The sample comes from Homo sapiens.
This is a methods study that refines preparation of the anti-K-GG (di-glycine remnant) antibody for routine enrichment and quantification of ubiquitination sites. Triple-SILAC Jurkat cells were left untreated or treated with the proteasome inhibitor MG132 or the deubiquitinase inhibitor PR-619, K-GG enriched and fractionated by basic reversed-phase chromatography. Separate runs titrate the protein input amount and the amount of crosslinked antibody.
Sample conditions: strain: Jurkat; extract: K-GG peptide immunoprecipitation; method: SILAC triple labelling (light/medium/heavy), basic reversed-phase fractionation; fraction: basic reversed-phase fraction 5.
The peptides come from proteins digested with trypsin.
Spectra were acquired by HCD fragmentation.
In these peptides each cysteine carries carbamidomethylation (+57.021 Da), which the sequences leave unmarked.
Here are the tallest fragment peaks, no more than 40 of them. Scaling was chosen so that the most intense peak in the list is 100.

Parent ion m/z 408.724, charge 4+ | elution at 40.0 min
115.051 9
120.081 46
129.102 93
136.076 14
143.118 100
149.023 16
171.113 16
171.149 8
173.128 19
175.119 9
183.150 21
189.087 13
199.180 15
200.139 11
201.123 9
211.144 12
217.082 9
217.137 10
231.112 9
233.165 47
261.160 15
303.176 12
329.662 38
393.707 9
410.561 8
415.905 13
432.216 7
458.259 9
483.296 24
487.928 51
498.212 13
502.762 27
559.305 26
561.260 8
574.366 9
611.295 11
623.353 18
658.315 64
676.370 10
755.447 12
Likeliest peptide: GLSEKIFAKPEEQR [99%]
Bond coverage: 10 of 13
Protein match: Nucleolar GTP-binding protein 2 (GNL2, Q13823)
Position in protein: 627-640
Organism: Homo sapiens
Order not shown by the fragments: G1-L2, S3-E4, F7-A8
Identified fragments: 120.081 [imm. F], 143.118 [a2], 171.113 [b2], 173.128 [int(LS-CO)], 175.119 [y1], 189.087 [int(SE-CO)], 200.139 [int(AK)], 201.123 [int(LS)], 217.082 [int(SE)], 233.165 [int(IF-CO)], 261.160 [int(IF)], 303.176 [y2], 329.662 [y5^2], 393.707 [y6^2], 415.905 [y10^3], 432.216 [y3], 458.259 [int(LSEK)], 487.928 [y12^3], 502.762 [y8^2], 559.305 [y9^2], 561.260 [y4], 623.353 [y10^2], 658.315 [y5]